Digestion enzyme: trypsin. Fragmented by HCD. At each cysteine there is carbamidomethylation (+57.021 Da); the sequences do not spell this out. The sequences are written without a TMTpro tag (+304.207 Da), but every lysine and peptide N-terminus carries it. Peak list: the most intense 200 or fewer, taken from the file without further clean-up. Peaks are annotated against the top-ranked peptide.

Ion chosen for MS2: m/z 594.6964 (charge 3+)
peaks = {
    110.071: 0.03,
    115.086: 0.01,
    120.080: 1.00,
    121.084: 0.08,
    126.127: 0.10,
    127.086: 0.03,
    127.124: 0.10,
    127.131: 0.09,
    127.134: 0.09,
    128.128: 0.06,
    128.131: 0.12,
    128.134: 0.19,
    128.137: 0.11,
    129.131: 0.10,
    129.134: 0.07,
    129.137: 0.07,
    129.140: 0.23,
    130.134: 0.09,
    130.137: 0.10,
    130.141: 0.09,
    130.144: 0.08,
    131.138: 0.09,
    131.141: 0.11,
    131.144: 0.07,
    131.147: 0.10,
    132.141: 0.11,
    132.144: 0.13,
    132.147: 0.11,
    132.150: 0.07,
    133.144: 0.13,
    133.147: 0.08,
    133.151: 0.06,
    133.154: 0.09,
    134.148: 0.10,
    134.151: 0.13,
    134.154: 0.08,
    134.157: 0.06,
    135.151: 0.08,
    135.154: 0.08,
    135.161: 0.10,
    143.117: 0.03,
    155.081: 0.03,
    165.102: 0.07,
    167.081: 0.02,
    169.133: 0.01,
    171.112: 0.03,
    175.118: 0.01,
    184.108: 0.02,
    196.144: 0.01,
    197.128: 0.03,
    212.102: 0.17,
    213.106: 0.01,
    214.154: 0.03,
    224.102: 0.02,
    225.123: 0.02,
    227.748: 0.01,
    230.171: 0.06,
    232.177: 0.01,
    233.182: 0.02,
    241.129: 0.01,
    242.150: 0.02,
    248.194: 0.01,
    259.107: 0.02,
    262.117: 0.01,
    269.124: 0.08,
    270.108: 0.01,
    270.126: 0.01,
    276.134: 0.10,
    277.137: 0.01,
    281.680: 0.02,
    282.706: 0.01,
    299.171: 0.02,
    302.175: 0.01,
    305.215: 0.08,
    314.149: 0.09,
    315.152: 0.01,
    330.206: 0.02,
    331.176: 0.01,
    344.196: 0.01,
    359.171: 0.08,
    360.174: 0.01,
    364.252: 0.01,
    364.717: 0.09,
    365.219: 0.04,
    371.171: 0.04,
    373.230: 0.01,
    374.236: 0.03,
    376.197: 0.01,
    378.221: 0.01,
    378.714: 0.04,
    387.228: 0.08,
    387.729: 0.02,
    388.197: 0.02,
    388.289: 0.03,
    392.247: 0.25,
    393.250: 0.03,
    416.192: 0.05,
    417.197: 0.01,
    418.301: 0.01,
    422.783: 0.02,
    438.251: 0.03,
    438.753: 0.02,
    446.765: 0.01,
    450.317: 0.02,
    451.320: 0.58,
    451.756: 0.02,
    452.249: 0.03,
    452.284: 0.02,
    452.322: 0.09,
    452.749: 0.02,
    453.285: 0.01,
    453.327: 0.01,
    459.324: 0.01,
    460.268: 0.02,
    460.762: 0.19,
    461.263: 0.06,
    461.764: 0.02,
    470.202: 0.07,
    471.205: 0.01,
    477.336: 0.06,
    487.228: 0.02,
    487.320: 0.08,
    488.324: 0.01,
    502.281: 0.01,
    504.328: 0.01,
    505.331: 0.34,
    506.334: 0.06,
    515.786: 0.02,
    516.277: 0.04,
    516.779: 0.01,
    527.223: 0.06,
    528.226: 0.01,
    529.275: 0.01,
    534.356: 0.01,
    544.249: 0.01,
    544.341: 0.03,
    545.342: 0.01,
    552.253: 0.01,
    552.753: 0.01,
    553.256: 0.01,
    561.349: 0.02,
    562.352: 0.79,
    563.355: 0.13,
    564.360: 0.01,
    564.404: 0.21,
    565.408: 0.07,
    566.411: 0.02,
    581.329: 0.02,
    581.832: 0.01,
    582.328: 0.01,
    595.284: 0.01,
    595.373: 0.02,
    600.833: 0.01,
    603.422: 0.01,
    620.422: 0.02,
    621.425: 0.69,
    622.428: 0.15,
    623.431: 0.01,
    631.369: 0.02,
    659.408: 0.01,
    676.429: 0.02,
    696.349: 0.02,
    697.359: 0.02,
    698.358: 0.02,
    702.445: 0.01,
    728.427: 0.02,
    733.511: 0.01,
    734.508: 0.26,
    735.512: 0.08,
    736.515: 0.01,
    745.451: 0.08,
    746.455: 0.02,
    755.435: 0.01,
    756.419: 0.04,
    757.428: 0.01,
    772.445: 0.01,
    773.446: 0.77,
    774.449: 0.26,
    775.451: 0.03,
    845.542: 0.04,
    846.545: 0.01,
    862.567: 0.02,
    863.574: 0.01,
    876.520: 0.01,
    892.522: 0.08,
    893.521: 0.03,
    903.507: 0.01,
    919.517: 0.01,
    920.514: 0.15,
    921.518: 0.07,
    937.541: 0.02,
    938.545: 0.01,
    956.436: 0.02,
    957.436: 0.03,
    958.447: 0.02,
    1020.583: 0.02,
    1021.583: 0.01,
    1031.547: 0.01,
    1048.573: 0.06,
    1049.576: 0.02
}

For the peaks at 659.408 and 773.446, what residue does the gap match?
The difference is 114.038, which corresponds to asparagine (N), residue mass 114.043.

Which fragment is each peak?
120.080 F immonium, 562.352 b3, 773.446 b5, 621.425 y3, 451.320 y1, 505.331 b2, 734.508 y4, 774.449 b5+i, 392.247 b1, 129.140 reporter, 564.404 y2, 128.134 reporter, 212.102 internal PN, 622.428 y3+i, 920.514 b6, 134.151 reporter, 563.355 b3+i, 132.144 reporter, 133.144 reporter, 128.131 reporter, 132.141 reporter, 132.147 reporter, 131.141 reporter, 128.137 reporter, 276.134 internal FQ, 127.124 reporter, 134.148 reporter, 135.161 reporter, 130.137 reporter, 129.131 reporter, 126.127 reporter, 131.147 reporter, 130.141 reporter, 131.138 reporter, 127.131 reporter, 130.134 reporter, 133.154 reporter, 127.134 reporter, 135.151 reporter, 133.147 reporter, 134.154 reporter, 130.144 reporter, 745.451 a5, 892.522 a6, 269.124 internal GPN, 487.320 b2-18, 121.084 F immonium+i, 735.512 y4+i, 135.154 reporter, 305.215 cleaved tag, 359.171 internal PNF, 132.150 reporter, 565.408 y2+i, 129.134 reporter, 131.144 reporter, 129.137 reporter, 921.518 b6+i, 477.336 a2, 134.157 reporter, 128.128 reporter, 506.334 b2+i, 1048.573 b7, 133.151 reporter, 416.192 internal GPNF, 845.542 y5-17, 756.419 b5-17, 893.521 a6+i, 155.081 internal GP, 143.117 internal IG-28, 544.341 b3-18, 127.086 internal GP-28, 214.154 internal QL-28, 393.250 b1+i, 775.451 b5+2i, 171.112 internal IG, 1049.576 b7+i, 242.150 internal QL, 746.455 a5+i, 487.228 internal PNFQ, 299.171 internal QLG, 862.567 y5, 184.108 internal PN-28, 1020.583 a7, 566.411 y2+2i, 277.137 internal FQ+i, 846.545 y5-17+i, 364.252 a1, 360.174 internal PNF+i, 755.435 b5-18, 623.431 y3+2i, 1031.547 b7-17, 488.324 b2-18+i, 282.706 y2(2+), 757.428 b5-17+i, 417.197 internal GPNF+i, 564.360 b3+2i, 863.574 y5+i, 1021.583 a7+i, 736.515 y4+2i, 659.408 b4, 213.106 internal PN+i, 270.126 internal GPN+i, 262.117 internal NF, 545.342 b3-18+i, 534.356 a3

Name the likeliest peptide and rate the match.
SIGPNFQLGLK (confidence 0.99)